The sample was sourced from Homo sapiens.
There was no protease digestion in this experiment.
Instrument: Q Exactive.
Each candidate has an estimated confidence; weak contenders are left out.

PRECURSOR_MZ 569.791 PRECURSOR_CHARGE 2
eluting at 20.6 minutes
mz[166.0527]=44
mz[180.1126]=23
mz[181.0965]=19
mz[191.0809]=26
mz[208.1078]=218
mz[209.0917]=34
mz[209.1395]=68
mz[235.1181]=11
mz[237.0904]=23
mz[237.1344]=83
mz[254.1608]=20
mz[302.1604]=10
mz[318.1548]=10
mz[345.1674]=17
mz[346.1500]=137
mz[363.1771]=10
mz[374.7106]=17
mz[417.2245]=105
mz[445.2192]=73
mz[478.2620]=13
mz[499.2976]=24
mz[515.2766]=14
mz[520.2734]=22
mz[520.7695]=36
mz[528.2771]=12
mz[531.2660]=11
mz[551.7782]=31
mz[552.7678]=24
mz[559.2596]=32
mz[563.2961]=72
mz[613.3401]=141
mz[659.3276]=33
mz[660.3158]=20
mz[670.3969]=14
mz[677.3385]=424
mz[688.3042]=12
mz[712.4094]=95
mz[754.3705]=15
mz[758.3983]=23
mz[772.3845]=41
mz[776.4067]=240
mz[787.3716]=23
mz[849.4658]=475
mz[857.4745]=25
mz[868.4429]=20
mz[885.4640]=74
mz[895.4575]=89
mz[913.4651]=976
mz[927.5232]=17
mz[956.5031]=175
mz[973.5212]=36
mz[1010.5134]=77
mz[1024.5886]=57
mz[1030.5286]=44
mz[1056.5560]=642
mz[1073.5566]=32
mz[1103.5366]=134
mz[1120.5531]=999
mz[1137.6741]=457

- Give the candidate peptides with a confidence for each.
  QPHVNGRLAM[Oxidation] - 0.99

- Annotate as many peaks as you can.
  166.0527 -> y1, 237.0904 -> y2, 563.2961 -> y5, 677.3385 -> y6, 776.4067 -> y7, 913.4651 -> y8, 1010.5134 -> y9, 363.1771 -> b3, 499.2976 -> y5-CH4SO, 613.3401 -> y6-CH4SO, 660.3158 -> y6-NH3, 712.4094 -> y7-CH4SO, 849.4658 -> y8-CH4SO, 208.1078 -> b2-H2O, 209.0917 -> b2-NH3, 345.1674 -> b3-H2O, 346.1500 -> b3-NH3, 445.2192 -> b4-NH3, 559.2596 -> b5-NH3, 772.3845 -> b7-NH3, 885.4640 -> b8-NH3, 956.5031 -> b9-NH3, 478.2620 -> b9-H2O²⁺, 209.1395 -> internal HV-CO, 235.1181 -> internal PH, 237.1344 -> internal HV